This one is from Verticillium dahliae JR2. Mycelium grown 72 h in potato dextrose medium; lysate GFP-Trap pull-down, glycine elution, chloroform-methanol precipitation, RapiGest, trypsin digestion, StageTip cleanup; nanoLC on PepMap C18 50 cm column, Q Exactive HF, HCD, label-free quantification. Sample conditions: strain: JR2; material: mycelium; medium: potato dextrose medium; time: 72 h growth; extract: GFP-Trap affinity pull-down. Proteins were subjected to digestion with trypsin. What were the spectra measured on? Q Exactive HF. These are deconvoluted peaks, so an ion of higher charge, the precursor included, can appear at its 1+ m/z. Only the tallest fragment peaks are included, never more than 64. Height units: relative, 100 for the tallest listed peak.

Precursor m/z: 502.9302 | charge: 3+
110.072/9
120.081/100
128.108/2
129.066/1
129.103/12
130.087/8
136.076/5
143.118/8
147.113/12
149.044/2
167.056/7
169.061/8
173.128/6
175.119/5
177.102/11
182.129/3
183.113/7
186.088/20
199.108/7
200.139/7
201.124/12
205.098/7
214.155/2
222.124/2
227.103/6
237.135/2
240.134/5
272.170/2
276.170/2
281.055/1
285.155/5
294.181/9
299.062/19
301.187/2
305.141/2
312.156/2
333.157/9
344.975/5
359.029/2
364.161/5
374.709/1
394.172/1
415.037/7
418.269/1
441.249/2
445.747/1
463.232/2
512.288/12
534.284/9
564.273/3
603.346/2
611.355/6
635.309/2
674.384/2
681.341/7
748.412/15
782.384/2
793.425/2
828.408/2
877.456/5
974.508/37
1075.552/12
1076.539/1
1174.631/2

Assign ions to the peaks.
120.081: immonium F
974.508: y8
186.088: int. GQ
748.412: y6
1075.552: y9
129.103: y1-H2O
201.124: int. VT
147.113: y1
512.288: y4
177.102: a2
294.181: y2
110.072: immonium H
333.157: b3
130.087: y1-NH3
199.108: int. TP
205.098: b2
183.113: int. VT-H2O
173.128: int. VT-CO
227.103: int. PE
611.355: y5
285.155: int. GQV
877.456: y7
364.161: int. PEH
1174.631: y10
237.135: int. HV
463.232: int. PEHV
276.170: y2-H2O
441.249: y3
374.709: y6²⁺

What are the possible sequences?
FGQVTPEHVAFFK
Est. probability: 0.99

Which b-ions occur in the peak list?
b2 and b3.